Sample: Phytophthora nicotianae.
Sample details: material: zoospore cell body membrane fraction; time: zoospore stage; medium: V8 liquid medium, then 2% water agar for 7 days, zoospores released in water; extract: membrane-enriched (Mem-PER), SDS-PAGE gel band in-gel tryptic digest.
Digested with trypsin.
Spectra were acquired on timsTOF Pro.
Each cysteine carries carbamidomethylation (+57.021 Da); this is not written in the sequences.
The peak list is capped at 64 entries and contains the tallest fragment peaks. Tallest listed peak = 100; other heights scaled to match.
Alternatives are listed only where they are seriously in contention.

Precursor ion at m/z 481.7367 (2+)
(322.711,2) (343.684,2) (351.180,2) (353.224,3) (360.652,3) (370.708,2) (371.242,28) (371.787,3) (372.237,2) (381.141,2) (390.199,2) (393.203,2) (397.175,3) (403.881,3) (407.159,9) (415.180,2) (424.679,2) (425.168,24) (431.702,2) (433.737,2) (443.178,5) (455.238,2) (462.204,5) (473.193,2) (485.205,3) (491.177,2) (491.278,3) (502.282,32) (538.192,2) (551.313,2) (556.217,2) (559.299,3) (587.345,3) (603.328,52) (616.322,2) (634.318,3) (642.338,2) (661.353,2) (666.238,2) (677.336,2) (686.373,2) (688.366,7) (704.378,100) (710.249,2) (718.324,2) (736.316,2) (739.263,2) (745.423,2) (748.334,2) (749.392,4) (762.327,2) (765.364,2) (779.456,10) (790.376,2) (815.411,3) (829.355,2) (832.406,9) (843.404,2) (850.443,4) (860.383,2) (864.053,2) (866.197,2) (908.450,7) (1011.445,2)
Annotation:
mz,ion
371.242,y3 +PVR
502.282,y4 +M
603.328,y5 +T
704.378,y6 +T
686.373,y6-H2O
343.684,y6-H2O^2
815.411,y7-H2O
443.178,b4-H2O
Ranked matches:
* EETTMPVR: very high
Modifications: none
Precursor error: +5.2 ppm
Backbone bonds with an ion: 4 of 7
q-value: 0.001
Precursor neutral mass: 961.459 Da